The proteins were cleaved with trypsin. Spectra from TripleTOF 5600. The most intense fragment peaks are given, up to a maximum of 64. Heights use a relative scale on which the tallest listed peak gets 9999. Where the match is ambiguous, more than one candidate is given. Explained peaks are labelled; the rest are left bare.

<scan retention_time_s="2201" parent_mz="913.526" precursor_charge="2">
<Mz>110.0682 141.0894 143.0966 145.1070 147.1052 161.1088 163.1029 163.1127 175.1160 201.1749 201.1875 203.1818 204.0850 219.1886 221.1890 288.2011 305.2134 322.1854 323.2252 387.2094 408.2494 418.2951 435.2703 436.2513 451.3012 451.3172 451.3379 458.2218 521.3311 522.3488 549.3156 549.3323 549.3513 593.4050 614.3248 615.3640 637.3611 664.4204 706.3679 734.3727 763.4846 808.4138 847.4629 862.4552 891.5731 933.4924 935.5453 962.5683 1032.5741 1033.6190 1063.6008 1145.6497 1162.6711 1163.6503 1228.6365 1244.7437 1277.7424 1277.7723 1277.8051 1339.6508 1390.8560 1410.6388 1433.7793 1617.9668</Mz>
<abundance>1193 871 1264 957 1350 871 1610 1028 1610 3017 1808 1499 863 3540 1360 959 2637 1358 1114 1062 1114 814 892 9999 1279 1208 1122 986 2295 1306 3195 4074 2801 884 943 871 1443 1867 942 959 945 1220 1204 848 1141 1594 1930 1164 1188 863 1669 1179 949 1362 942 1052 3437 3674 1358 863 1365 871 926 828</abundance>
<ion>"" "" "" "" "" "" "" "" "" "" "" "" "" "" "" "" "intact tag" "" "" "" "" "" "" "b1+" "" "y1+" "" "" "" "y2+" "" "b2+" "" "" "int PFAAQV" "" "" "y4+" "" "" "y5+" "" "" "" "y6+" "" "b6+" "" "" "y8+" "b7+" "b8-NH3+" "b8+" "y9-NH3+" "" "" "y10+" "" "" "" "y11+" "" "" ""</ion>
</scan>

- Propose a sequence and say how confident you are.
  - [+304.2054]-MLPFAAQVAAAK[+304.2054] (99%)

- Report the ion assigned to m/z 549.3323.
  The peak at m/z 549.3323 is the ion b2+, which here means the first 2 residues (ML), charge 1+.